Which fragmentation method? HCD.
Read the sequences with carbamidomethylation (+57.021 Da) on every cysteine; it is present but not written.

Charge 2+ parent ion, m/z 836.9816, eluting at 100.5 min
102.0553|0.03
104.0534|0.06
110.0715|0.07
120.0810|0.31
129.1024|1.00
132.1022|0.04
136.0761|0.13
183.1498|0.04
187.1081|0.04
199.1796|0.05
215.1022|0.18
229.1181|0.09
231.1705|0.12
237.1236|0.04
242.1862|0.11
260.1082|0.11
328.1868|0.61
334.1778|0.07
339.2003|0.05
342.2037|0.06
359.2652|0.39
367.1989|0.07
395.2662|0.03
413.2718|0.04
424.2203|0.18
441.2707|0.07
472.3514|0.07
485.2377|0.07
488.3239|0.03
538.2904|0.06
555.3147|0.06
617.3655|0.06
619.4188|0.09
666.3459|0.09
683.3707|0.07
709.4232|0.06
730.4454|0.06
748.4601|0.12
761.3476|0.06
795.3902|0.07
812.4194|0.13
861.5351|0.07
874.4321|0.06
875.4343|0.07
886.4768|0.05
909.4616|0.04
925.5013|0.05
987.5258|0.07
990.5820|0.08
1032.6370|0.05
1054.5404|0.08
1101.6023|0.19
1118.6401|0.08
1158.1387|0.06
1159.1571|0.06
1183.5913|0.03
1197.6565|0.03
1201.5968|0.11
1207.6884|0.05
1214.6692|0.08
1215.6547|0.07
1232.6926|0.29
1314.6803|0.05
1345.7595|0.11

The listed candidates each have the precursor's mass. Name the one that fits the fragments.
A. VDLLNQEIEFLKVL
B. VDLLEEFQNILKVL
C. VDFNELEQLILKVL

A. Ion types: b and y; matched: 21 for A, 11 for B and 7 for C.

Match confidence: near certain
Peak labels: [(328.1868, "b(3)"), (359.2652, "y(3)"), (120.0810, "immonium F"), (1232.6926, "y(10)"), (1101.6023, "y(9)-17"), (215.1022, "b(2)"), (812.4194, "b(7)"), (231.1705, "y(2)"), (748.4601, "y(6)"), (242.1862, "LK internal"), (1201.5968, "b(10)"), (1345.7595, "y(11)"), (619.4188, "y(5)"), (666.3459, "b(6)-17"), (229.1181, "DL internal"), (1054.5404, "b(9)"), (990.5820, "y(8)"), (1214.6692, "y(10)-18"), (1118.6401, "y(9)"), (683.3707, "b(6)"), (1215.6547, "y(10)-17"), (441.2707, "b(4)"), (861.5351, "y(7)"), (795.3902, "b(7)-17"), (472.3514, "y(4)"), (485.2377, "LNQE internal"), (538.2904, "b(5)-17"), (730.4454, "y(6)-18"), (555.3147, "b(5)"), (342.2037, "DLL internal"), (1314.6803, "b(11)"), (925.5013, "b(8)"), (187.1081, "a(2)"), (132.1022, "y(1)"), (102.0553, "immonium E"), (1183.5913, "b(10)-18"), (488.3239, "FLKV internal")]